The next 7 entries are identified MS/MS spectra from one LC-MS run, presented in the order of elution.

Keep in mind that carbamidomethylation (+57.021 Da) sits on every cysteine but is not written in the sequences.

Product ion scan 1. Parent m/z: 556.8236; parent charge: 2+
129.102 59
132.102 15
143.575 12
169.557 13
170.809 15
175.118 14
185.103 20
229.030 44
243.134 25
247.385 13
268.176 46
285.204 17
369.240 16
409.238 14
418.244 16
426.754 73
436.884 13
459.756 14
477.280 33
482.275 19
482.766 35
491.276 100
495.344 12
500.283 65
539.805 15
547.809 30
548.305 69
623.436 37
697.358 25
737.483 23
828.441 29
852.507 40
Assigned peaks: 132.102 is y1 | 828.441 is y7 | 285.204 is b2 | 495.344 is b4 | 623.436 is b5 | 737.483 is b6 | 369.240 is b6++ | 852.507 is b7 | 426.754 is b7++ | 491.276 is b8++ | 243.134 is y2-H2O | 268.176 is b2-NH3 | 418.244 is b7-NH3++ | 482.275 is b8-H2O++ | 482.766 is b8-NH3++ | 547.809 is precursor-H2O++ | 548.305 is precursor-NH3++
ID: KRPLKNDEL [0.99]

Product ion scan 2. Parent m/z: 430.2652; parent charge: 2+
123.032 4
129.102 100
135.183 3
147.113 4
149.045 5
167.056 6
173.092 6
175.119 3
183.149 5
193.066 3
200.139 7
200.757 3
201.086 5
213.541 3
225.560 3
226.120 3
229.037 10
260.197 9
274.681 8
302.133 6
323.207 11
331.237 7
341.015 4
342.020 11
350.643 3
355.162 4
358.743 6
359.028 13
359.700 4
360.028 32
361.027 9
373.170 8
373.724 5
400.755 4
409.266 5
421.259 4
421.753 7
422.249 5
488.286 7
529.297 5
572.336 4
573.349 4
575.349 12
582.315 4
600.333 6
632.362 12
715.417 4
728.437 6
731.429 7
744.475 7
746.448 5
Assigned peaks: 260.197 is y2 | 331.237 is y3 | 632.362 is y6 | 731.429 is y7 | 529.297 is b5 | 600.333 is b6 | 728.437 is b7 | 582.315 is b6-H2O | 572.336 is a6 | 421.259 is precursor-H2O++ | 421.753 is precursor-NH3++
ID: KVTAEAKI [0.99]

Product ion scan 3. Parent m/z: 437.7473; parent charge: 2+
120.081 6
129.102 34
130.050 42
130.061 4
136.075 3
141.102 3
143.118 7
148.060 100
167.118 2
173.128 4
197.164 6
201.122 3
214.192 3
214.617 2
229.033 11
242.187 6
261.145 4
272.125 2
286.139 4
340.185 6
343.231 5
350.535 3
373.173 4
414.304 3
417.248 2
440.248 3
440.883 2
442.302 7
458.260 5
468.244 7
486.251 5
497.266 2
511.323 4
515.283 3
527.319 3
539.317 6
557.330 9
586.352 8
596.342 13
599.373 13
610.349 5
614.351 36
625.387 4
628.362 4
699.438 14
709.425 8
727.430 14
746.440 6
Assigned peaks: 148.060 is y1 | 261.145 is y2 | 242.187 is b2 | 343.231 is b3 | 442.302 is b4 | 557.330 is b5 | 614.351 is b6 | 727.430 is b7 | 130.050 is y1-H2O | 539.317 is b5-H2O | 596.342 is b6-H2O | 709.425 is b7-H2O | 214.192 is a2 | 414.304 is a4 | 586.352 is a6 | 699.438 is a7 | 173.128 is int(TV-CO) | 201.122 is int(TV) | 272.125 is int(VDG) | 286.139 is int(DGL) | 373.173 is int(TVDG)
ID: KLTVDGLE [0.99]

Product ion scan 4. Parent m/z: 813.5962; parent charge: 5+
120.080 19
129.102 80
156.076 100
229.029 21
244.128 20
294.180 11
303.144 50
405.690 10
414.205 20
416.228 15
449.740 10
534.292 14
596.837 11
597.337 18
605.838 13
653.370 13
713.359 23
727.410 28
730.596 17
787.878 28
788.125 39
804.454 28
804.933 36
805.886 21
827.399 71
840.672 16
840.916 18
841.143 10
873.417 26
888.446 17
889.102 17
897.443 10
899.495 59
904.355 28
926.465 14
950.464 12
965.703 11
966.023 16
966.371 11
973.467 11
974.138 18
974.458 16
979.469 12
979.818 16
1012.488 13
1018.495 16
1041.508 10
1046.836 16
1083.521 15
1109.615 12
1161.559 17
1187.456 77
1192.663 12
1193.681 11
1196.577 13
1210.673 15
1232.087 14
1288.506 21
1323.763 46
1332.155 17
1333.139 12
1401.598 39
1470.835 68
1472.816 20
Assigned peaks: 534.292 is y5 | 897.443 is y8 | 1196.577 is y22++ | 1232.087 is y23++ | 1332.155 is y25++ | 888.446 is y25+++ | 979.469 is y28+++ | 1046.836 is y30+++ | 713.359 is b7 | 827.399 is b8 | 414.205 is b8++ | 926.465 is b9 | 950.464 is b20++ | 405.690 is b8-NH3++ | 120.080 is immonium F
ID: KPQGTSNNVSDSSVSLAAGVHCDRPSIPASFPEHPAFLS [0.90]

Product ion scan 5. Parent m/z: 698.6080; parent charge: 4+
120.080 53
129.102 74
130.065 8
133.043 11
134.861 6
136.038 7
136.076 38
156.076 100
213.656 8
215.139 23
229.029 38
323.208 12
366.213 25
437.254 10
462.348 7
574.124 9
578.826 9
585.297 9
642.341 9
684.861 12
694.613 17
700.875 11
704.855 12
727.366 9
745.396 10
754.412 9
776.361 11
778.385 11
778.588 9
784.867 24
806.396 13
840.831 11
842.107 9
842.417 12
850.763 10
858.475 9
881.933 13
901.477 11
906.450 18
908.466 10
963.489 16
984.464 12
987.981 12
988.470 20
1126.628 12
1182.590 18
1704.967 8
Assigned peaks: 156.076 is y1 | 366.213 is y3 | 437.254 is y4 | 754.412 is y7 | 901.477 is y8 | 1126.628 is y10 | 585.297 is b6 | 704.855 is b13++ | 784.867 is b14++ | 881.933 is b16++ | 776.361 is b14-NH3++ | 323.208 is int(PPK) | 120.080 is immonium F | 133.043 is immonium C(cam) | 136.076 is immonium Y
ID: KNDGAVAGTRYFQCPPKFGLFAPIH [0.90]

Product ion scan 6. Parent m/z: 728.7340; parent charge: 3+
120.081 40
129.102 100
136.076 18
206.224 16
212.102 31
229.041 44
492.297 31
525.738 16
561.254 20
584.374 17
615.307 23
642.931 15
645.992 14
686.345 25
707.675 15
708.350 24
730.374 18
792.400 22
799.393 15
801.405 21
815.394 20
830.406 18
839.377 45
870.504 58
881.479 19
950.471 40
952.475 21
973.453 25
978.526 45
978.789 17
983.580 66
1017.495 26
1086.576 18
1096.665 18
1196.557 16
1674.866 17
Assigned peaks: 730.374 is y7 | 801.405 is y8 | 1017.495 is y10 | 584.374 is b5 | 870.504 is b8 | 983.580 is b9 | 492.297 is b9++ | 1096.665 is b10 | 978.526 is b19++ | 792.400 is y16-NH3++
ID: KLQTLATNLLASEASDKGNLP [0.90]

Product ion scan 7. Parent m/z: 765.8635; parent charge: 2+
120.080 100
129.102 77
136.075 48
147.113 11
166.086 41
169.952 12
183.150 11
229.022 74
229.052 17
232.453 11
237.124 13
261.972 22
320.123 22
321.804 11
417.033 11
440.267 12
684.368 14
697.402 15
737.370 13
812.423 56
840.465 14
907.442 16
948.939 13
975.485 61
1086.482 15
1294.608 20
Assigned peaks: 166.086 is y1 | 237.124 is y2 | 697.402 is b7 | 812.423 is b8 | 975.485 is b9 | 1294.608 is b12 | 320.123 is int(FGD) | 120.080 is immonium F | 136.075 is immonium Y
ID: KLANQAADYFGDAF [0.90]

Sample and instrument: Sample species: Homo sapiens. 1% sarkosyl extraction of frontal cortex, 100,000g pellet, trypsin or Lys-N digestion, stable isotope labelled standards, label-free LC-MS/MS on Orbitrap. The sample: material: frontal cortex; clinical group: Alzheimer's disease. Protein cleavage by Lys-N. The instrument in this experiment was Orbitrap Eclipse; ions were fragmented by HCD.